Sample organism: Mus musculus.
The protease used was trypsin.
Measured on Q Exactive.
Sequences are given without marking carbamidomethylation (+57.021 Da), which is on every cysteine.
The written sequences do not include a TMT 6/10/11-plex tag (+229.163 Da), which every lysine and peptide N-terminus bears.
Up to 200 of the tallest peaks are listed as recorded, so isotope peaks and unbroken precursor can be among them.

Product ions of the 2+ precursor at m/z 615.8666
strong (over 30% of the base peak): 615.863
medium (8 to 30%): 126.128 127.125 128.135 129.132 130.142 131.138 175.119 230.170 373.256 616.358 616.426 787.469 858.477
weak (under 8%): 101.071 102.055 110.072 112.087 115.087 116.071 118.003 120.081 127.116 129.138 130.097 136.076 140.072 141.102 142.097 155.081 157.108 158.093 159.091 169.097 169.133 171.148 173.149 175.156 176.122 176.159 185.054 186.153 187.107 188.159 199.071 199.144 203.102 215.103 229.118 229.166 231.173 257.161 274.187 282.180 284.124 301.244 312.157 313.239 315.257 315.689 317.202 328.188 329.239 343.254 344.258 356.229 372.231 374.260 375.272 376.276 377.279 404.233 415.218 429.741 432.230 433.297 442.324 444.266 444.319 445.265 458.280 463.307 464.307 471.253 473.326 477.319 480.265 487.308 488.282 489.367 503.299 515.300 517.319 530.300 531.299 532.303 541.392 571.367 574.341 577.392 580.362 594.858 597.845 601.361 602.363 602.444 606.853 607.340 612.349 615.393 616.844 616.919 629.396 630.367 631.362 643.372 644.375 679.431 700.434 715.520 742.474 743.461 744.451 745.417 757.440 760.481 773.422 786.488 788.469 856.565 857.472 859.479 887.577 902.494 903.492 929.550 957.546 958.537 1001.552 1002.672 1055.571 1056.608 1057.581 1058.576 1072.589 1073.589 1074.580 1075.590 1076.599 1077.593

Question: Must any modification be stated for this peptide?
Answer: No reportable modification.

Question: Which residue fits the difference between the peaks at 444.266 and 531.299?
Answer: Observed difference: 87.033. Matching residue: serine (S). Residue mass: 87.032.

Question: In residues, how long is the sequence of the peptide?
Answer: 9 residues in total.

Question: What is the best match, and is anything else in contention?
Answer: VDSVLDVVR (prob. 99%)

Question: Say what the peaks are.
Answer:
112.087 → immonium R-NH3
126.128 → reporter ion
127.125 → reporter ion
128.135 → reporter ion
129.132 → reporter ion
129.138 → reporter ion
130.142 → reporter ion
131.138 → reporter ion
157.108 → y1-H2O
158.093 → y1-NH3
169.097 → SV-H2O internal
171.148 → VV-CO internal
175.119 → y1
176.122 → y1 isotope
187.107 → SV internal
199.144 → VV internal
215.103 → DV internal
229.118 → LD internal
230.170 → intact tag
231.173 → intact tag isotope
257.161 → y2-NH3
274.187 → y2
301.244 → a1
328.188 → VLD internal
329.239 → b1
356.229 → y3-NH3
373.256 → y3
374.260 → y3 isotope
415.218 → DSVL internal
444.266 → b2
445.265 → b2 isotope
471.253 → y4-NH3
488.282 → y4
503.299 → a3
531.299 → b3
532.303 → b3 isotope
601.361 → y5
615.863 → precursor 2+
630.367 → b4
700.434 → y6
787.469 → y7
788.469 → y7 isotope
858.477 → b6
859.479 → b6 isotope
902.494 → y8
903.492 → y8 isotope
929.550 → a7
957.546 → b7
1056.608 → b8

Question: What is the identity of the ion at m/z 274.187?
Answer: m/z 274.187 is due to y2, that is, the last 2 residues (VR), charge 1+.

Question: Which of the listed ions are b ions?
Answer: b1, b2, b3, b4, b6, b7 and b8.